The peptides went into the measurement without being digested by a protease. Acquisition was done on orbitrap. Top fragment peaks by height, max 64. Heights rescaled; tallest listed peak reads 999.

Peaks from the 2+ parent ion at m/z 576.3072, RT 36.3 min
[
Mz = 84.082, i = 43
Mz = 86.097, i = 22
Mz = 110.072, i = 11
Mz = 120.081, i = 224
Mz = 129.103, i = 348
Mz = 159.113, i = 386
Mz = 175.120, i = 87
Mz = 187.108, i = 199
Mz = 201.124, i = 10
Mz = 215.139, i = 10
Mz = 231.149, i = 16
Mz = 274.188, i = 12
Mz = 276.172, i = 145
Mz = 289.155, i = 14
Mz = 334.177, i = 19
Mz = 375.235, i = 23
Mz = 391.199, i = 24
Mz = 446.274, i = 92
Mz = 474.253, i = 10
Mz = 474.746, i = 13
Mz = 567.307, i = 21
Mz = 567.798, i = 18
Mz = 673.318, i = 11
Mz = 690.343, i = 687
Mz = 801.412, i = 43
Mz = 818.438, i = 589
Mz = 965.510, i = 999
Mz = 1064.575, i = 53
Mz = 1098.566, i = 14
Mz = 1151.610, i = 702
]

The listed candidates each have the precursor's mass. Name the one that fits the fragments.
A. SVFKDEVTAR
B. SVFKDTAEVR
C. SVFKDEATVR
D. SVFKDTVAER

Option C. Totals of matched b and y ions: 9 for A, 9 for B, 11 for C and 8 for D.

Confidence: 0.99
Fragment annotation: y1 +R (175.120); y2 +V (274.188); y3 +T (375.235); y4 +A (446.274); y6 +DE (690.343); y7 +K (818.438); y8 +F (965.510); y9 +V (1064.575); b2 +SV (187.108); b3 +F (334.177); b5++ +KD (289.155); y6-NH3 (673.318); y7-NH3 (801.412); y8-H2O++ (474.253); y8-NH3++ (474.746); a2 (159.113); precursor-H2O++ (567.307); precursor-NH3++ (567.798); precursor (1151.610); int. TV (201.124); int. FK (276.172); int. FKD (391.199); immonium K-NH3 (84.082); immonium F (120.081)